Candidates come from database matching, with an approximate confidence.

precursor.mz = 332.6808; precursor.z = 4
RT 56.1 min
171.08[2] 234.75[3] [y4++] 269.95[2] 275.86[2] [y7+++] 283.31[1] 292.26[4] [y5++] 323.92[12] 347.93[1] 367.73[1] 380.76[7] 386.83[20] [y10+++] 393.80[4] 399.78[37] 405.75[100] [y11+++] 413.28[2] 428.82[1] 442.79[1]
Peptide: LGGFKIEDHSPK
Chance of being right: 99%
Next best: none
Modified residues: none | Precursor error: +0.7 ppm | Explained intensity: 64% | Backbone bonds with an ion: 5 of 11 | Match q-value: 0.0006 | Source protein: Glutathione S-transferase (KIW84_021437, A0A9D5B9B4) | Location: 172-183 | Observed mass: 1326.694 Da | Order not shown by the fragments: G3-K5, I6-E7, H9-K12

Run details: organism=Lathyrus oleraceus. The proteins were cleaved with trypsin. Run on LTQ Orbitrap, fragmented with CID. Expect fragment mass errors of up to 0.5 m/z.